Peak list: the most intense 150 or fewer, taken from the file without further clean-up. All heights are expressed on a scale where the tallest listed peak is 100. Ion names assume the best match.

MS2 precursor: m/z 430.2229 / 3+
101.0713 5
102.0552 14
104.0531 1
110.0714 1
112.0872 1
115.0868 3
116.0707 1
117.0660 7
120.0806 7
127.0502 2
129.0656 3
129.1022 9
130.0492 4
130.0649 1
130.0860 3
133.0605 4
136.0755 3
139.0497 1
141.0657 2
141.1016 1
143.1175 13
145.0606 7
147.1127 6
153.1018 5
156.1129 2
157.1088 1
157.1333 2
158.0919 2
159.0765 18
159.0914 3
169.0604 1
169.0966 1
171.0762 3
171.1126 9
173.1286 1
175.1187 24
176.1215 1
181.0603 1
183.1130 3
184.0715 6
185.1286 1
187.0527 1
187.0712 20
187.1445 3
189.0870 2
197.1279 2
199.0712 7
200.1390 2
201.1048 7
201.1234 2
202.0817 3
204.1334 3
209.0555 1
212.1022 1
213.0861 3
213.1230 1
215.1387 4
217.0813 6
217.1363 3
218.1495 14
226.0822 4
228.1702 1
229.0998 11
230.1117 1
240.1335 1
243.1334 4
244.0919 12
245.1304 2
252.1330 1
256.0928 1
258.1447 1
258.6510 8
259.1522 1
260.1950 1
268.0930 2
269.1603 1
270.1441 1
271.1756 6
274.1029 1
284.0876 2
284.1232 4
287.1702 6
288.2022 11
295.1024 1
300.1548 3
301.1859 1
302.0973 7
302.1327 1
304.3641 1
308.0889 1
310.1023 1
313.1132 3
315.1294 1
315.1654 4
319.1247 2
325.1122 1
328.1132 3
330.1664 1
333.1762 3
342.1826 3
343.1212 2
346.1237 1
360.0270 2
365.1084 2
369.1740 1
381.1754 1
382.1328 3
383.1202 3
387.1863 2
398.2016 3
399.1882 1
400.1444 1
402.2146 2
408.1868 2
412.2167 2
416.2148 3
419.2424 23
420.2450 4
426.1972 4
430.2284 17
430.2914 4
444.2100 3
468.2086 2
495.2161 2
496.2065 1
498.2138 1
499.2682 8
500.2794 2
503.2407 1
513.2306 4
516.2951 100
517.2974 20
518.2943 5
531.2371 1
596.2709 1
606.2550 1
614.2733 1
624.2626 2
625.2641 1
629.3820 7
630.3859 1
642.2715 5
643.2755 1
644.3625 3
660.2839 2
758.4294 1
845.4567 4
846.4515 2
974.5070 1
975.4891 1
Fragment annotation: y1 +R at 175.1187 | y2 +L at 288.2022 | y3 +M at 419.2424 | y4 +P at 516.2951 | y4^2 at 258.6510 | y5 +L at 629.3820 | y7 +SE at 845.4567 | b2 +GS at 145.0606 | b3 +G at 202.0817 | b4 +L at 315.1654 | b5 +E at 444.2100 | b6 +S at 531.2371 | b7 +E at 660.2839 | y1-18 at 157.1088 | y1-17 at 158.0919 | y2-17 at 271.1756 | y3-17 at 402.2146 | y4-17 at 499.2682 | b2-18 at 127.0502 | b3-18 at 184.0715 | b5-18 at 426.1972 | b6-18 at 513.2306 | b7-18 at 642.2715 | a2 at 117.0660 | a4 at 287.1702 | a5 at 416.2148 | GL-28 internal at 143.1175 | GL internal at 171.1126 | ES-28 internal at 189.0870 | ES-18 internal at 199.0712 | PM-28 internal at 201.1048 | LE-28 internal at 215.1387 | ES internal at 217.0813 | ML-28 internal at 217.1363 | PM internal at 229.0998 | SGL-18 internal at 240.1335 | LE internal at 243.1334 | ML internal at 245.1304 | SGL internal at 258.1447 | GLE internal at 300.1548 | ESE-18 internal at 328.1132 | LES internal at 330.1664 | LPM internal at 342.1826 | ESE internal at 346.1237 | SGLE internal at 387.1863 | Imm-E at 102.0552 | Imm-M at 104.0531 | Imm-R-17 at 112.0872 | y1 isotope at 176.1215 | y4^2 isotope at 259.1522 | y3 isotope at 420.2450 | y4 isotope at 517.2974 | y5 isotope at 630.3859 | b7-18 isotope at 643.2755
Match: GSGLESELPMLR (prob. 99%)
Elemental formula: C54H93N15O19S | Share of listed intensity explained: 58% | Backbone bonds with an ion: 10 of 11 | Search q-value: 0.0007 | Precursor neutral mass: 1287.647 Da

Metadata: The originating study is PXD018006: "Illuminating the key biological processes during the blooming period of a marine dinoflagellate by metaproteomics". This sample is of Prorocentrum donghaiense origin. Trypsin digestion, Strata-X C18 desalting, high-pH reversed-phase fractionation into 10 fractions, each analysed twice by nano-LC-MS/MS on a Q Exactive HF, data-dependent top-30 acquisition, label-free. Sample conditions: material: cells (field phytoplankton); setting: coastal sea, dinoflagellate bloom area; extract: tryptic peptides, high-pH reversed-phase fraction. Protease: trypsin. Acquisition: HCD on Q Exactive HF.